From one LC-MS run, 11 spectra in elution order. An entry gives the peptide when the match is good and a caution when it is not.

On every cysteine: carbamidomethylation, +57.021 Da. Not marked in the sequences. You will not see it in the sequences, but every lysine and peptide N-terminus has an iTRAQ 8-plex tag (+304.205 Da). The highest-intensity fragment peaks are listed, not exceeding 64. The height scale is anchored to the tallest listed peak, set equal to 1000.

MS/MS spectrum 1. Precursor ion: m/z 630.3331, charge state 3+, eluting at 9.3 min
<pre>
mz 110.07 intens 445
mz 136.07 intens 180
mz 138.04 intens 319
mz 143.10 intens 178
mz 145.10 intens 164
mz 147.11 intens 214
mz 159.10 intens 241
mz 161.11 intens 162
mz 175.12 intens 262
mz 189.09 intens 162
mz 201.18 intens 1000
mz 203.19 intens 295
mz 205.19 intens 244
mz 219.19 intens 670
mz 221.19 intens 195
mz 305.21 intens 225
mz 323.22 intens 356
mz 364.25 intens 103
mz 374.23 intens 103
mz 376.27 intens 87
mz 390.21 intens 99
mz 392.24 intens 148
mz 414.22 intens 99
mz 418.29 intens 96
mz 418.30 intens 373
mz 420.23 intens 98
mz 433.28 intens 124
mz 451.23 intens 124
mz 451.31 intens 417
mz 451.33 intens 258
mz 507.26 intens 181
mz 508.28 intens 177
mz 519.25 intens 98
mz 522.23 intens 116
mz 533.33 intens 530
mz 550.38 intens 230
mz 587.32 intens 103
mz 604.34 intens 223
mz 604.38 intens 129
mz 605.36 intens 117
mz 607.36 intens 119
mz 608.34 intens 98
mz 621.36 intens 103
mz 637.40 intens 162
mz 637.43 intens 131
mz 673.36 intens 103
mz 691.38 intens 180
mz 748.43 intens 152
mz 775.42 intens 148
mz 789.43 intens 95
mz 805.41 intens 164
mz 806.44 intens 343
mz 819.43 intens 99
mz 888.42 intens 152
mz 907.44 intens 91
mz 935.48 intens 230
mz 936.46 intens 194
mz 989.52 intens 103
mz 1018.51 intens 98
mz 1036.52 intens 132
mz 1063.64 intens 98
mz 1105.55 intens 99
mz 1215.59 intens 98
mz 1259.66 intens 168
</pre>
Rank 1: none found

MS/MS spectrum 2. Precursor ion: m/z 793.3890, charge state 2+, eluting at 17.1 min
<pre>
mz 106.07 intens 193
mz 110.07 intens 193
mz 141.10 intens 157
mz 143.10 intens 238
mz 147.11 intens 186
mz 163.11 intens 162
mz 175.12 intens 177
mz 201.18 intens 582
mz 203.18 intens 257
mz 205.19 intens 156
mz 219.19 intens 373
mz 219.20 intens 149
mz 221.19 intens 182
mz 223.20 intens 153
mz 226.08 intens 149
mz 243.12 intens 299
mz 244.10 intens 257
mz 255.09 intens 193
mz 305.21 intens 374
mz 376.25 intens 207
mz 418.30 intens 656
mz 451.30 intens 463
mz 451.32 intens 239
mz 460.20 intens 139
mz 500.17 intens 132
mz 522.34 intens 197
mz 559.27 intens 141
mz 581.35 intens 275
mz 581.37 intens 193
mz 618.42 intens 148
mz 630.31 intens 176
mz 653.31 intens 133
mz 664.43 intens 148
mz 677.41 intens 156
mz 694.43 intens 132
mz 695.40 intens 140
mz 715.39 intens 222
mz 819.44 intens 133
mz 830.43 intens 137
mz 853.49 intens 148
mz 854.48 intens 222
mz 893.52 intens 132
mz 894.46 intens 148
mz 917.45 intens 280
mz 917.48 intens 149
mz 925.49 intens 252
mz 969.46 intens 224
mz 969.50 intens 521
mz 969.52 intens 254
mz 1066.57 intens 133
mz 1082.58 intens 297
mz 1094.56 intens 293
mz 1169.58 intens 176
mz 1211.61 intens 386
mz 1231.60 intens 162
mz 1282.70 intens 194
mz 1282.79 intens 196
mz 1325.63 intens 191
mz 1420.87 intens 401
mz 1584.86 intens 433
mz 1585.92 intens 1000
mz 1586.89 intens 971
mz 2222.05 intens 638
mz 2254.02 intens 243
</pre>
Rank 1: IYADSDLENQN, about even, 55%
Ion assignments: b1 418.30 | b6 969.50 | b8 1211.61 | b7 1082.58 | y2-NH3 244.10 | b2 581.37 | b9 1325.63

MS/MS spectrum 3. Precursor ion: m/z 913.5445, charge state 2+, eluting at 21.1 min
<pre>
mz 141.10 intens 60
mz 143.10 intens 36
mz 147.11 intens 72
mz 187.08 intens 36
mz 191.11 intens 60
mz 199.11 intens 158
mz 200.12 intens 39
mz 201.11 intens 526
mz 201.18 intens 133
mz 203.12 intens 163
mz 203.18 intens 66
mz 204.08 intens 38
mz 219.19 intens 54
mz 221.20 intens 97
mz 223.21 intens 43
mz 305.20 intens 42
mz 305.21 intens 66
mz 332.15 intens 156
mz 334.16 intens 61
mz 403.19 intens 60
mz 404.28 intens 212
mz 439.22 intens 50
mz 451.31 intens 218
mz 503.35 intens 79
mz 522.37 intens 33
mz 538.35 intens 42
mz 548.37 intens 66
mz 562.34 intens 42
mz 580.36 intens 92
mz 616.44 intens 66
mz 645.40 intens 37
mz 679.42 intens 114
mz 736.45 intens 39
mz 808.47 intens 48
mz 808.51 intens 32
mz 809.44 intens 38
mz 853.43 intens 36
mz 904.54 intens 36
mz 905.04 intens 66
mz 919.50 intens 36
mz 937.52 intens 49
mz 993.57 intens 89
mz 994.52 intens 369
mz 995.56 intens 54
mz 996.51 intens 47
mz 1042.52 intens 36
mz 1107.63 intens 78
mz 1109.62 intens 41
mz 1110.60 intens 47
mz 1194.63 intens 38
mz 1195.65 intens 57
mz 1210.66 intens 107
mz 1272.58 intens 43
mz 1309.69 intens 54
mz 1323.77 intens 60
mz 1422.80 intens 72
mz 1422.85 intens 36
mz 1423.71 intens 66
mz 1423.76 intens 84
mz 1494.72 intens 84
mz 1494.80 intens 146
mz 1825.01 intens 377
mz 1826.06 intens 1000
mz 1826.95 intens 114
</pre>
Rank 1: VVLTIDNQTSK, more likely than not, 75%
Ion assignments: y1 451.31 | b1 404.28 | y8 1210.66 | b2 503.35 | y10 1422.80 | parent-NH3++ 905.04 | whole tag 305.21 | b3 616.44 | y6 996.51 | y2 538.35 | y7 1109.62 | parent-H2O++ 904.54

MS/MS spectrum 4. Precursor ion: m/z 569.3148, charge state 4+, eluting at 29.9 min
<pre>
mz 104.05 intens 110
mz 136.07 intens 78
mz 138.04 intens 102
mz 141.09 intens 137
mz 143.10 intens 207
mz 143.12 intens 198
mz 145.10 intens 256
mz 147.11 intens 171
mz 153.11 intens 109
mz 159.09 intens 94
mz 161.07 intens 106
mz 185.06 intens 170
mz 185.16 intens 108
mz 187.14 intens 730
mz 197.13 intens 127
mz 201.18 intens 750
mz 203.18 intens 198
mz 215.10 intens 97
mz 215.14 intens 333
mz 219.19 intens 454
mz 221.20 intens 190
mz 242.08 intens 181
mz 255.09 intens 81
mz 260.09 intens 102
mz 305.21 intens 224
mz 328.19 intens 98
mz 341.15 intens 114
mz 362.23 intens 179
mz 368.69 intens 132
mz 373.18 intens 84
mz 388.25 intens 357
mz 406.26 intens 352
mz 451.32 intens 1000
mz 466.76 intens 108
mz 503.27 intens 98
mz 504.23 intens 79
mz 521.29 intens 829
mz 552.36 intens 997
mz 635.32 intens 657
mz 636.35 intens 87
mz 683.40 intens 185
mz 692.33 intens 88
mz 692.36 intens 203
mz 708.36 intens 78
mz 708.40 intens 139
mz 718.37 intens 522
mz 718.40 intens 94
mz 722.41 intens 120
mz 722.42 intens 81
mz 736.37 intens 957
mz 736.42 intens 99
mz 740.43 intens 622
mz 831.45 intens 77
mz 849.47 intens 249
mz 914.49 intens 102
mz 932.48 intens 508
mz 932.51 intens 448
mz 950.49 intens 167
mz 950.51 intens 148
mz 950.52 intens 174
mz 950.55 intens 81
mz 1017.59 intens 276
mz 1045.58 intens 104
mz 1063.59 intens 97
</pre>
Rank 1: not identified

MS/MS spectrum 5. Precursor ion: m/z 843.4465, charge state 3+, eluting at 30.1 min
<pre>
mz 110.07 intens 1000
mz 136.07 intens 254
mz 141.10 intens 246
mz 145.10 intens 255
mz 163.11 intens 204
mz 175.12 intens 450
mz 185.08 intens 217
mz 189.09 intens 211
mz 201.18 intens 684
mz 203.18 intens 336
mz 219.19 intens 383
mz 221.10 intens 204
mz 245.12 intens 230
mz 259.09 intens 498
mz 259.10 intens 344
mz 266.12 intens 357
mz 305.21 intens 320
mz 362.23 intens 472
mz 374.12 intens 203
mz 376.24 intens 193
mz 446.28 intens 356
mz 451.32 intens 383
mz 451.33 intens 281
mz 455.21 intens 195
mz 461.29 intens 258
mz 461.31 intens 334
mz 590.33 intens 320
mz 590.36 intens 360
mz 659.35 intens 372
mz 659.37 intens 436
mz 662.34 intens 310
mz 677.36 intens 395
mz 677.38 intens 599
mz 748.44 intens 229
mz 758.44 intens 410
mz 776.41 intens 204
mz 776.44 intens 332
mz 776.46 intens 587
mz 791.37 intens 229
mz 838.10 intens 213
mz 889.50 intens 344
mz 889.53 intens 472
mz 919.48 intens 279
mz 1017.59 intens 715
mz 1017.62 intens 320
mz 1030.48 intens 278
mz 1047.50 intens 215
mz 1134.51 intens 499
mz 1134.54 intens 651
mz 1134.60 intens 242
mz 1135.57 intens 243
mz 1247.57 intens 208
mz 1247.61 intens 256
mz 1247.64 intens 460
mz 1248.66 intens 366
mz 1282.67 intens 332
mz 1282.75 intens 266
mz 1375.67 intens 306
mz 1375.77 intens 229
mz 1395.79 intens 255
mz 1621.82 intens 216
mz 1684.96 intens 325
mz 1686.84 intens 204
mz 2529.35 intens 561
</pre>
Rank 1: unknown

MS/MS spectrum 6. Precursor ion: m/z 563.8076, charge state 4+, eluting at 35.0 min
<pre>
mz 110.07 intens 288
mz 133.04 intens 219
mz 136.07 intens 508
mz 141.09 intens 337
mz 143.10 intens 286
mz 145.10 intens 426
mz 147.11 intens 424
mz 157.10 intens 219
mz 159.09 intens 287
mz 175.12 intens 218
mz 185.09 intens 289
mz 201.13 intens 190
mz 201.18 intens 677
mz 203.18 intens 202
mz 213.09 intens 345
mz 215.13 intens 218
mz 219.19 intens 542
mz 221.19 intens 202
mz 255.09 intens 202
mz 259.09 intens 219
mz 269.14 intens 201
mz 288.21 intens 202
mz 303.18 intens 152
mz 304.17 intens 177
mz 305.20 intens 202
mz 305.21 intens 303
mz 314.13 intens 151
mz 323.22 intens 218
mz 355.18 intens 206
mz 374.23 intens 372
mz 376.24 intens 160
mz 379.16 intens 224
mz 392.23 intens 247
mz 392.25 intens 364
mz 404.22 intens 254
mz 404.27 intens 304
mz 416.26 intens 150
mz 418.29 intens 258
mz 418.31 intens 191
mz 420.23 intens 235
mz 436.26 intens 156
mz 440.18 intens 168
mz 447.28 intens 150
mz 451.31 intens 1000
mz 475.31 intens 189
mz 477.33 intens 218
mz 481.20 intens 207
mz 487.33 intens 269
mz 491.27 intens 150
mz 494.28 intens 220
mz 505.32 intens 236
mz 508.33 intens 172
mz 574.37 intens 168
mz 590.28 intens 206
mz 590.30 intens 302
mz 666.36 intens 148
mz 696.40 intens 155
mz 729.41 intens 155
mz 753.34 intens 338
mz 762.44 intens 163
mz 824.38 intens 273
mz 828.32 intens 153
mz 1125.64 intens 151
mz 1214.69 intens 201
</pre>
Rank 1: no peptide assigned

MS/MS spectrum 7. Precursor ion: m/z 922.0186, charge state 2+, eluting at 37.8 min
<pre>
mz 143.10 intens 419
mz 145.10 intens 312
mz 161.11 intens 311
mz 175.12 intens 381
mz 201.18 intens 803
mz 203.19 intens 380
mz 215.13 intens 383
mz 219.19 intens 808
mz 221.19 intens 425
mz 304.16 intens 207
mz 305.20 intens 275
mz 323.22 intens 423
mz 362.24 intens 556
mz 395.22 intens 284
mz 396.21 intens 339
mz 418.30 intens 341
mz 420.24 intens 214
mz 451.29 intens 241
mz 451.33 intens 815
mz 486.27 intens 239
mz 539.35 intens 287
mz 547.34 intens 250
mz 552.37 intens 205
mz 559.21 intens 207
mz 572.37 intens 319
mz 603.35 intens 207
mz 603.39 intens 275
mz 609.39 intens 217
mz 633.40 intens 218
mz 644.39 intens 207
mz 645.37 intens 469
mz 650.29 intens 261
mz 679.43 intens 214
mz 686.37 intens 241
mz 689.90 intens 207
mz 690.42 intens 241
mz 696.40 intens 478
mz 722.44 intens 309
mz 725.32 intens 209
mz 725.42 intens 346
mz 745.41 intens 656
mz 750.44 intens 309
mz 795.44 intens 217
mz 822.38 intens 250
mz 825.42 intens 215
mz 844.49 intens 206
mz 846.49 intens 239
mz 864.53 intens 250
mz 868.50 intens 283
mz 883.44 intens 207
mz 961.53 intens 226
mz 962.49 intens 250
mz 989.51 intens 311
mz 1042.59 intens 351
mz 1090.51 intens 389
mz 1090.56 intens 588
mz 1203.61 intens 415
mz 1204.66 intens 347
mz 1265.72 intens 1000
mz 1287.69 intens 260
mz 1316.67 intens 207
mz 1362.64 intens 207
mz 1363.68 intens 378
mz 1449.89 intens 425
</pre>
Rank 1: no confident match

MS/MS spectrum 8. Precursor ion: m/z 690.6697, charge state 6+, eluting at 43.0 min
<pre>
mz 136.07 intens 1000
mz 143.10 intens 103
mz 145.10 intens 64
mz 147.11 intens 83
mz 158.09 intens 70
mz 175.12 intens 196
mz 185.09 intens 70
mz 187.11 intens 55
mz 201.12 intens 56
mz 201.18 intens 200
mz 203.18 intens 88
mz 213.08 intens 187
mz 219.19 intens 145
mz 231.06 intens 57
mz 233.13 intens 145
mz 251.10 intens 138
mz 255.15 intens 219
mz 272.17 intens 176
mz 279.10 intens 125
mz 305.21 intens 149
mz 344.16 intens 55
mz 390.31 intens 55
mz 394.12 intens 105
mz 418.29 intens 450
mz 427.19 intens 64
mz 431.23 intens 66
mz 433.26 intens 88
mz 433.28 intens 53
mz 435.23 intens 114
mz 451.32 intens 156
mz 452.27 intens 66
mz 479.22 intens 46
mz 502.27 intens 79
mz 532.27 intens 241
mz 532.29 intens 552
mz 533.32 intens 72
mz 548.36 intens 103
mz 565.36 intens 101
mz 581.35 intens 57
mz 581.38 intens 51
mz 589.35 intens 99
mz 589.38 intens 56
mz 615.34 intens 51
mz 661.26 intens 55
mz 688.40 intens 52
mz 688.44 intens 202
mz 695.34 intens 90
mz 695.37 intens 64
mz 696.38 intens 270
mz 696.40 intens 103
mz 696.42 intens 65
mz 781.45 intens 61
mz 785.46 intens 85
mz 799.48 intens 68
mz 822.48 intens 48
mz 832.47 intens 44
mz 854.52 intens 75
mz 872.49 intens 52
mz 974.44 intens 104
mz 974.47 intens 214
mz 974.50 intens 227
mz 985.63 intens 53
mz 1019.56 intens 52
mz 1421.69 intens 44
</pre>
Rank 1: IYDYDVYNDLGNPDVDNSLARPVLGGSSEYPYPR picked at isotope +1, highly likely, 90%
Intensity explained: 51%
Ion assignments: imm(Y) 136.07 | y4 532.29 | b1 418.29 | b3 696.38 | y2-NH3 255.15 | b5 974.47 | y1 175.12 | int. PD 213.08 | y2 272.17 | whole tag 305.21 | int. YD-CO 251.10 | int. YD 279.10 | y3 435.23 | int. DYD 394.12 | y1-NH3 158.09 | b2 581.35 | int. SL 201.12 | y13 1421.69

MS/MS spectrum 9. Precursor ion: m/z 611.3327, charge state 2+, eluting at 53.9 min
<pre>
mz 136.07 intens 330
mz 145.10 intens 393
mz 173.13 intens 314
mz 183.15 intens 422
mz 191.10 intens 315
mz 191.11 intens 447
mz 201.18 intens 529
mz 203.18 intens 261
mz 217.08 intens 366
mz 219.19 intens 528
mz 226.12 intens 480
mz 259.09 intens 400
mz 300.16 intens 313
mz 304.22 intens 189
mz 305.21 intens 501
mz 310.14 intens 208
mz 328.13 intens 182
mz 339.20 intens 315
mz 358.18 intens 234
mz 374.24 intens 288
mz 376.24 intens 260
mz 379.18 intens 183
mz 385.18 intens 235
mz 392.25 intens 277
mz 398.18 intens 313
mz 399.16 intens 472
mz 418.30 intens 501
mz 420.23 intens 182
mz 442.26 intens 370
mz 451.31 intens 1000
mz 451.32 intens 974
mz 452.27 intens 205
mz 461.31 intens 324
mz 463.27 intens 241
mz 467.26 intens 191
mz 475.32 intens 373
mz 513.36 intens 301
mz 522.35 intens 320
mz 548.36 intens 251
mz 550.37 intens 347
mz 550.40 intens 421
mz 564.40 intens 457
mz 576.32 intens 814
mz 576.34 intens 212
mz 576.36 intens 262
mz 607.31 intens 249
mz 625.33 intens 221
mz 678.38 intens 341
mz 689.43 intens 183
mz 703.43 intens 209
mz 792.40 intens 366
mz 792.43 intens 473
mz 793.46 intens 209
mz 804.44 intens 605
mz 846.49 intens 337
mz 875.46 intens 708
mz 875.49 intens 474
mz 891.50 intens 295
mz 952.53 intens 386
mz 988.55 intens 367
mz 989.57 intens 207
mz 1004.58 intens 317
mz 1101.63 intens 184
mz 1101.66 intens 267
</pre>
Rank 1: unidentified

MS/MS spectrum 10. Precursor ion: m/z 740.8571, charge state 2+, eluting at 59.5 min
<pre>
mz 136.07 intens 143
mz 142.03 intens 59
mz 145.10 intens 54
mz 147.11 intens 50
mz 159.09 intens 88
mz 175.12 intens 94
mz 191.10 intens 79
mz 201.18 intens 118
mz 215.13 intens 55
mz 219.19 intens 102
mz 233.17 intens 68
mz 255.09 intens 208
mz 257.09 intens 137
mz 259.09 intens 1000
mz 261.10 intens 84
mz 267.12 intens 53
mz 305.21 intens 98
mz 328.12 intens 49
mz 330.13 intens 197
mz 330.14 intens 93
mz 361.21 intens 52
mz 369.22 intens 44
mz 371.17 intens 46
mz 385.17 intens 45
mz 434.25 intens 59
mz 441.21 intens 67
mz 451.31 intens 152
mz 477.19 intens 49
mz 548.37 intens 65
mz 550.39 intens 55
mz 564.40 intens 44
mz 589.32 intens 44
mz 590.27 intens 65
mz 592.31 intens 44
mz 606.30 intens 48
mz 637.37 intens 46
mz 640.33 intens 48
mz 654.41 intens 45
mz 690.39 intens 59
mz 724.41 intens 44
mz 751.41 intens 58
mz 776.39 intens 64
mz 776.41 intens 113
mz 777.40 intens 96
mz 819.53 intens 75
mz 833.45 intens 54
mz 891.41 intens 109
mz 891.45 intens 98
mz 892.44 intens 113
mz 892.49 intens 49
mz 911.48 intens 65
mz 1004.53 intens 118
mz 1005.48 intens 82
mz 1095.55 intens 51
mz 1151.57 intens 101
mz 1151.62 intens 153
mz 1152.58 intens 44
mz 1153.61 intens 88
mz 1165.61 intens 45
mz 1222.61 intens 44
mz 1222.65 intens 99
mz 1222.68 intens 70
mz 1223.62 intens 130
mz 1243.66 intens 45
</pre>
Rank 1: AAQNSDACPSR, less likely, 30%
Ion assignments: b5 776.41 | b6 891.45 | y1 175.12 | y5 590.27

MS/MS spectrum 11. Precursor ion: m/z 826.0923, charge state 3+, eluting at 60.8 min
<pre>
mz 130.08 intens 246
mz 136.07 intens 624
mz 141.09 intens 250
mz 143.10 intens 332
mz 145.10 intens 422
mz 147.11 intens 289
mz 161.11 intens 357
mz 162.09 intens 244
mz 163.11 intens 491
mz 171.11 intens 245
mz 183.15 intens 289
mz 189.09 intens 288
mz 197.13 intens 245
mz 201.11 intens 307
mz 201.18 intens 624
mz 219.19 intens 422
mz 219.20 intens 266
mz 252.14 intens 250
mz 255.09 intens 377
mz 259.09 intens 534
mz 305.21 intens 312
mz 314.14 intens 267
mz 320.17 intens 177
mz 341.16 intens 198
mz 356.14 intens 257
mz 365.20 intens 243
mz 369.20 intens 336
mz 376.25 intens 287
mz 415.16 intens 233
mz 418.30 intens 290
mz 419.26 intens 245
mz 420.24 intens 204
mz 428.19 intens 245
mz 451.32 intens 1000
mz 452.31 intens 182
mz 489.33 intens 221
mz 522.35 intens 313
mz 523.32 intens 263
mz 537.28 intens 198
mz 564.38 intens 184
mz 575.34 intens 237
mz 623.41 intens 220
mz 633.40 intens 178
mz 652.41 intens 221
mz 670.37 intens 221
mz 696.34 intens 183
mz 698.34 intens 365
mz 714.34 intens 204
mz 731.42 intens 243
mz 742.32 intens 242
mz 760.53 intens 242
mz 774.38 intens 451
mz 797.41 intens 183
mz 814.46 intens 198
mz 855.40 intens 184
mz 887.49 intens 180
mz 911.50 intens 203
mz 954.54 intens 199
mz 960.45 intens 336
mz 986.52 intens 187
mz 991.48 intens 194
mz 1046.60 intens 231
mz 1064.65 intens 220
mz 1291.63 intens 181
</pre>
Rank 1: unknown

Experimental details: The sample comes from Arachis hypogaea. Sample details: run type: fraction series; material: shell; extract: high-pH reversed-phase peptide fraction; itraq channels: mixed treatment conditions. Digestion protease: trypsin. Tandem mass spectra were obtained on TripleTOF 5600.